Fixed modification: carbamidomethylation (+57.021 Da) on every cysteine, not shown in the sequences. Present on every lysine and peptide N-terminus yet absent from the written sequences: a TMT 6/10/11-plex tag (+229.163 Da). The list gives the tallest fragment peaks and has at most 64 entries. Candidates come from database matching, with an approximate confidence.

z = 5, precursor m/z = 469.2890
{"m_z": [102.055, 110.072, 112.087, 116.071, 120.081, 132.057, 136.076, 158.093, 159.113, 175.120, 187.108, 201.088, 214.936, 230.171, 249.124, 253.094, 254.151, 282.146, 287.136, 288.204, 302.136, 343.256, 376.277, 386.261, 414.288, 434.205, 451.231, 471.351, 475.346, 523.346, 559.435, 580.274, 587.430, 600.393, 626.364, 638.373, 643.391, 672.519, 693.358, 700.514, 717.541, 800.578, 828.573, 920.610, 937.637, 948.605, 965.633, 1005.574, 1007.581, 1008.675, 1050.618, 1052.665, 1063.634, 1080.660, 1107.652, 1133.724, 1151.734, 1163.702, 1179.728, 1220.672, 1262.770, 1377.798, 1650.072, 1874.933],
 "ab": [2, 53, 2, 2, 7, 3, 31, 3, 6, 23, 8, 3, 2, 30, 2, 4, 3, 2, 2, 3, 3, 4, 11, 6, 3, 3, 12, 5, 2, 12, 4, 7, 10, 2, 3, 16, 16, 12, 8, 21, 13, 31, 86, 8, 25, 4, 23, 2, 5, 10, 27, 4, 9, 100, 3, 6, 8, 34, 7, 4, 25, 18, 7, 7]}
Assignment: KLQHDVLKLEFER - high, 99%
Modifications: only the fixed ones | Molecular formula: C99[13C]12H183N24[15N]3O27 | Mass error: -0.2 ppm | Share of listed intensity explained: 76% | Bond coverage: 11 of 12 | Source protein: Calcium uptake protein 1, mitochondrial (MICU1, Q9BPX6) | Organism: Homo sapiens | Residues whose order the peaks leave open: F11-E12
What each peak is: 175.120 -> y1; 451.231 -> y3; 580.274 -> y4; 693.358 -> y5; 1050.618 -> y6; 1163.702 -> y7; 1262.770 -> y8; 1377.798 -> y9; 587.430 -> b1; 700.514 -> b2; 828.573 -> b3; 965.633 -> b4; 1080.660 -> b5; 1179.728 -> b6; 1650.072 -> b8; 158.093 -> y1-17; 287.136 -> y2-17; 434.205 -> y3-17; 948.605 -> b4-17; 1063.634 -> b5-17; 559.435 -> a1; 672.519 -> a2; 800.578 -> a3; 937.637 -> a4; 1052.665 -> a5; 1151.734 -> a6; 253.094 -> int HD; 471.351 -> int LK; 600.393 -> int KLE; 102.055 -> immonium E; 110.072 -> immonium H; 112.087 -> immonium R-17; 120.081 -> immonium F; 230.171 -> whole tag

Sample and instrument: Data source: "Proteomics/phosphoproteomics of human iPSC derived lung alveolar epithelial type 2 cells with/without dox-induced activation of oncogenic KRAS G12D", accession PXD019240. Source organism: Homo sapiens. Experimental condition: strain: iPSC line with NKX2-1 GFP and SFTPC tdTomato reporters; material: iPSC-derived alveolar epithelial type 2 cells; genotype: doxycycline-inducible KRAS G12D in AAVS1; extract: whole proteome; tmt mix: doxycycline vs vehicle. The proteins were cleaved with trypsin. Run on Q Exactive HF-X. The software merged each recognised isotope cluster into one peak at charge 1.